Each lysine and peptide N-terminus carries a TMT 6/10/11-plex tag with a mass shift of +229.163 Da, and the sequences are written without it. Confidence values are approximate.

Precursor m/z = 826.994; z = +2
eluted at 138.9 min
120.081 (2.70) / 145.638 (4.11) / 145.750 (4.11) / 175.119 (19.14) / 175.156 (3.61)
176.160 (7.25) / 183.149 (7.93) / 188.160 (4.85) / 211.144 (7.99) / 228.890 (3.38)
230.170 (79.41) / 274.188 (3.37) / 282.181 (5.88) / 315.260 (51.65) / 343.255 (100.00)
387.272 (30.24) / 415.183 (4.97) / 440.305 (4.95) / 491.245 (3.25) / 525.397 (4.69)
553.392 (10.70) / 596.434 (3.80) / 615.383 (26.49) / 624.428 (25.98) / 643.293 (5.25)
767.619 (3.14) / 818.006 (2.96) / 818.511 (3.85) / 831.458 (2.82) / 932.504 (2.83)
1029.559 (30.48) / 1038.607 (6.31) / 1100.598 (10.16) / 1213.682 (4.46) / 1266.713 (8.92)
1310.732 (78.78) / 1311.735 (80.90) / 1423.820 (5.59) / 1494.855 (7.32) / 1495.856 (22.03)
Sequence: LPLAPTTDLDLVR
Conf.: 0.99
Calculated mass: 1651.9712 Da
Bond coverage: 10 of 12
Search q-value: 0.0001
Neutral mass: 1651.973 Da
Order taken from the database: T7-D8, L9-D10
Assignments: 175.119: y1+, 183.149: int PL-CO, 211.144: int PL, 230.170: intact tag, 274.188: y2+, 282.181: int PLA, 315.260: a1+, 343.255: b1+, 387.272: y3+, 415.183: int PTTD, 440.305: b2+, 525.397: a3+, 553.392: b3+, 596.434: a4+, 615.383: y5+, 624.428: b4+, 643.293: int PTTDLD, 831.458: y7+, 932.504: y8+, 1029.559: y9+, 1038.607: b8+, 1100.598: y10+, 1213.682: y11+, 1266.713: b10+, 1310.732: y12+, 1311.735: y12+ 13C

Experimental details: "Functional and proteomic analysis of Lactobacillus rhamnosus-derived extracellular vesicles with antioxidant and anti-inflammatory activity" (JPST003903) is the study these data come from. The sample analysed here came from Lacticaseibacillus rhamnosus. The digestion used trypsin. Fragmented using HCD.